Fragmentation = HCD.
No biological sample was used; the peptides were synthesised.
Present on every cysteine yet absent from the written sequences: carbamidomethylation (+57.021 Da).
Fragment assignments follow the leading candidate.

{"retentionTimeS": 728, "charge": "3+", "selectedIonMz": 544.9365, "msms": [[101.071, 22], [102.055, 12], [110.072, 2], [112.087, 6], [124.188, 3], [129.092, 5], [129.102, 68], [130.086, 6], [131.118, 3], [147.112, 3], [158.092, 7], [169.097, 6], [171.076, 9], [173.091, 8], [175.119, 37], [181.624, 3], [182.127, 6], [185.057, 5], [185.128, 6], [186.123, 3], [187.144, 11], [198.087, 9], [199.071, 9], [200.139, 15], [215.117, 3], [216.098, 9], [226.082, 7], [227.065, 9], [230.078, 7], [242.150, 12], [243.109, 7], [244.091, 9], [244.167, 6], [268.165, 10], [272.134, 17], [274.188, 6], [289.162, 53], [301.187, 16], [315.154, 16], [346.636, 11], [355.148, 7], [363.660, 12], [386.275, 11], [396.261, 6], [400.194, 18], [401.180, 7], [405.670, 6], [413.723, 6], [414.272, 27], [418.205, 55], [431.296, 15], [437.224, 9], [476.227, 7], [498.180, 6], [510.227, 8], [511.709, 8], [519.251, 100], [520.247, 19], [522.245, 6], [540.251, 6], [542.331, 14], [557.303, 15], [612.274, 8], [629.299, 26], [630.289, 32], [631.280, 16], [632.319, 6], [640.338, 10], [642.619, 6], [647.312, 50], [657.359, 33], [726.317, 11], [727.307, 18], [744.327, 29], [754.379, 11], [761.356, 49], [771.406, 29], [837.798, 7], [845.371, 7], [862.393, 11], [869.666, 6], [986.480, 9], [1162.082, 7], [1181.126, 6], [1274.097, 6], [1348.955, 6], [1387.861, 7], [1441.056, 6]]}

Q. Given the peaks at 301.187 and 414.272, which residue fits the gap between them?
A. The spacing comes out at 113.085. That corresponds to leucine or isoleucine (L/I), residue mass 113.084.

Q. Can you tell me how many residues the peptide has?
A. The peptide is 14 residues long.

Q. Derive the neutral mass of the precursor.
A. 1631.788 Da, where the mass equals 3 times (m/z − 1.00728).

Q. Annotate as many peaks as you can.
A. {"y4": 519.251, "y3": 418.205, "y2": 289.162, "y5": 647.312, "y6": 761.356, "y1": 175.119, "b6": 657.359, "y5-NH3": 630.289, "y6-NH3": 744.327, "b7": 771.406, "b4": 414.272, "y5-H2O": 629.299, "imm(Q)": 101.071, "y3-H2O": 400.194, "y2-NH3": 272.134, "b3": 301.187, "y5-H2O++": 315.154, "b2": 200.139, "b5": 542.331, "LQ internal": 242.150, "imm(E)": 102.055, "b7-NH3": 754.379, "a4": 386.275, "y7": 862.393, "b6-NH3": 640.338, "QD internal": 244.091, "b9": 986.480, "NT internal": 216.098, "NT-H2O internal": 198.087, "AT internal": 173.091, "y3-NH3": 401.180, "y7-NH3": 845.371, "NQ internal": 243.109, "y1-NH3": 158.092, "DN internal": 230.078, "imm(R-NH3)": 112.087, "b2-H2O": 182.127, "b4-H2O": 396.261}

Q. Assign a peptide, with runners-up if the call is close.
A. KATLQDNTNQTENR
Match confidence: 0.99

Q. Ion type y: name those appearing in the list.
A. y1, y2, y3, y4, y5, y6 and y7.

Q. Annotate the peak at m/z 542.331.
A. That peak, m/z 542.331, is b5: the first 5 residues (KATLQ), charge 1+.

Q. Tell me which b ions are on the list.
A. b2, b3, b4, b5, b6, b7 and b9.